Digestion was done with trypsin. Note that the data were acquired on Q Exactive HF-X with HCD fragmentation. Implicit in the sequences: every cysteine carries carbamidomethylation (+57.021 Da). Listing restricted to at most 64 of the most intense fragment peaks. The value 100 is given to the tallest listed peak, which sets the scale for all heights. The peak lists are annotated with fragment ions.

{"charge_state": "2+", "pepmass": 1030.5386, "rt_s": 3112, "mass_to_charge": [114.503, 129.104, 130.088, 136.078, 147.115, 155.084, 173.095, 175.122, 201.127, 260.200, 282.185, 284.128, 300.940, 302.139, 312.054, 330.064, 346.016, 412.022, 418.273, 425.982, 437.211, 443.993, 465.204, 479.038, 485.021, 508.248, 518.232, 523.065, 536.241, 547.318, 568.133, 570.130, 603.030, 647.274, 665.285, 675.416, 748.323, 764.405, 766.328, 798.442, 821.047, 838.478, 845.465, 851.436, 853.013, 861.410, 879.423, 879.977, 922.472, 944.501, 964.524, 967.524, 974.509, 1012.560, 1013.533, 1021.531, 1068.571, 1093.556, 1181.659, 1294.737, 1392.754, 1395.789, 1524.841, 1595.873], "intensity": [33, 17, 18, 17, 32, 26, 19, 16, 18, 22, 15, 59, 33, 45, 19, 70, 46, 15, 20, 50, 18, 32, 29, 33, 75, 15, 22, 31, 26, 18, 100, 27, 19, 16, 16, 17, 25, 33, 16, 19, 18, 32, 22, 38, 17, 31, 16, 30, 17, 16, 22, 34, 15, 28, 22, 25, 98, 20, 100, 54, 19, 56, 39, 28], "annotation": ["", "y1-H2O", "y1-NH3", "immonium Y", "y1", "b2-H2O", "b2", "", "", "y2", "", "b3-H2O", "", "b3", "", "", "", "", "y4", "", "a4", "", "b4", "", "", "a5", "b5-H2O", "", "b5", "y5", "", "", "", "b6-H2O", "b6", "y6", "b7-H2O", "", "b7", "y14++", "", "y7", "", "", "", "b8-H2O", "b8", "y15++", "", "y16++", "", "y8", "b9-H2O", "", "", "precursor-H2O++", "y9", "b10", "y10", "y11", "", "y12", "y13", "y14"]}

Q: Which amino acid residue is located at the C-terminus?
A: Lysine (K)

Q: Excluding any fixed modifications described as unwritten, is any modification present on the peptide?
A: No.

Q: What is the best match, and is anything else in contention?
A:
* ATEYAETLLTEYKESAIK | firm